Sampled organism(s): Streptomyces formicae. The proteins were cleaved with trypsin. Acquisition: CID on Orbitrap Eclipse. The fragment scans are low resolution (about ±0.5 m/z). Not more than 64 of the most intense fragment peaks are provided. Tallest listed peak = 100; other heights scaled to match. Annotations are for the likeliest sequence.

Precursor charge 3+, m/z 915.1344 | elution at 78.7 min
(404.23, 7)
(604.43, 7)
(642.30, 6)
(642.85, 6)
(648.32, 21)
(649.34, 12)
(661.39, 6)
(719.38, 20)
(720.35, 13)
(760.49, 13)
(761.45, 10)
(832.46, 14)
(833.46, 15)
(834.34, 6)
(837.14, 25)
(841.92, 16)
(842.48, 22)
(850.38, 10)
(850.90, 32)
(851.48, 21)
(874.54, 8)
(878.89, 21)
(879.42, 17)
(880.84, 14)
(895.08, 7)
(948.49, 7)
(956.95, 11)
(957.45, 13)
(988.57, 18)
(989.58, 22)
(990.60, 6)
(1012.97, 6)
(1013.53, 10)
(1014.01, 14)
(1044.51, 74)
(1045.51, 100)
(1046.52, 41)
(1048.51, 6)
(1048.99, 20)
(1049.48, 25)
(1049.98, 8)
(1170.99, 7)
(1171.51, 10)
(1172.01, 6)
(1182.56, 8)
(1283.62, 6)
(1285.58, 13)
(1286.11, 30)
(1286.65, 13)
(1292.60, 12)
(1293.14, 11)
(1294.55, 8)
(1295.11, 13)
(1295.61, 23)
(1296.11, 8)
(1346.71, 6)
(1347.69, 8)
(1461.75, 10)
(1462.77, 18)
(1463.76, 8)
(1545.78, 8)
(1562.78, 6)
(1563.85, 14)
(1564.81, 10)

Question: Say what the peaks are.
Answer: 1044.51 (y9), 850.90 (b14++), 878.89 (y16++), 648.32 (y5), 1048.99 (b18++), 719.38 (y6), 988.57 (b7), 832.46 (y7), 1285.58 (b22++), 760.49 (b5), 956.95 (b16++), 1461.75 (b12), 404.23 (b1), 604.43 (b3), 1346.71 (b11), 1012.97 (b17++), 642.30 (y11++), 1562.78 (b13), 661.39 (b4)

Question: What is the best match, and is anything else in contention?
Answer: [TMTpro]-VTVGVLDSGVDDTHPDIAPNFDR 0.99

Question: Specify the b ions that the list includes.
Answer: b1, b3, b4, b5, b7, b11, b12, b13, b14, b16, b17, b18 and b22.

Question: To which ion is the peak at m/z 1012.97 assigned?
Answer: At m/z 1012.97: b17++, corresponding to the first 17 residues (VTVGVLDSGVDDTHPDI), charge 2+.

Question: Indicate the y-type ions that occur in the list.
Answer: y5, y6, y7, y9, y11 and y16.